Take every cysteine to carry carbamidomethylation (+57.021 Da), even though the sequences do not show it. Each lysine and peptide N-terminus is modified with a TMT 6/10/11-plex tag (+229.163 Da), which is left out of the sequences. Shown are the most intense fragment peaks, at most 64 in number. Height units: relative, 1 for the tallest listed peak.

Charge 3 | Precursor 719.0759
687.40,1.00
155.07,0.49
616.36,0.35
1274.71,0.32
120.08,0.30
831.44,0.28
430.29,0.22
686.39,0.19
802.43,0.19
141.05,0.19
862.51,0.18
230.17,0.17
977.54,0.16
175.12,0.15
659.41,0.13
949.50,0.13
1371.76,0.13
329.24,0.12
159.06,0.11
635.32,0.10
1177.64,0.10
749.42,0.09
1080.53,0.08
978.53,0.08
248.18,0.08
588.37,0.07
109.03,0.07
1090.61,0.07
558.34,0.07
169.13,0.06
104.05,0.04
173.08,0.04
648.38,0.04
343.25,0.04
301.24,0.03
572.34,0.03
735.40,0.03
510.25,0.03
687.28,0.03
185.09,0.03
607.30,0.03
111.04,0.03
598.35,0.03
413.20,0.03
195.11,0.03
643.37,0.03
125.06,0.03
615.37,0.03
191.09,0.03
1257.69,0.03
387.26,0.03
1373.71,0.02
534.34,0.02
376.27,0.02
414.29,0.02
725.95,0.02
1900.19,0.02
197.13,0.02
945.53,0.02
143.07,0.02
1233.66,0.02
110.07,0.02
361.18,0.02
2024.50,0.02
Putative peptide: VTWAPPPSIDLTNFLVR [secure]
Modified residues: only the fixed ones; Intensity explained: 59%; Backbone bonds with an ion: 13 of 16; Source protein: Fibronectin (FN1, P02751); Protein positions: 1376-1392; Neutral mass: 2154.206 Da; Order not shown by the fragments: P7-S8, F14-V16
Assigned peaks: imm(F) 120.08, y1 175.12, internal-PS 185.09, internal-PP 195.11, whole tag 230.17, a1 301.24, b1 329.24, internal-PSID 413.20, b2 430.29, internal-PPSID 510.25, y4 534.34, a3 588.37, b3-H2O 598.35, b3 616.36, y5 648.38, a4 659.41, y12++ 686.39, b4 687.40, y6 749.42, y7 862.51, y8 977.54, y9 1090.61, y11-NH3 1257.69, y11 1274.71, y12 1371.76

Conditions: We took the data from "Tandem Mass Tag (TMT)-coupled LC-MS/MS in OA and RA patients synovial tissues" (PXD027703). The sample was prepared from Homo sapiens. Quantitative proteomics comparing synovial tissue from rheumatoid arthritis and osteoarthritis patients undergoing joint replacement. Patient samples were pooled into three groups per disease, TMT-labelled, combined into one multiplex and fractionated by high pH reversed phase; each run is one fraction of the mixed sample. Sample conditions: run type: fraction series; material: synovial tissue; mixed groups: rheumatoid arthritis pools and osteoarthritis pools; extract: high pH reversed-phase peptide fraction. The protein sample was treated with trypsin for digestion. Spectra were acquired by HCD fragmentation; the instrument was Q Exactive.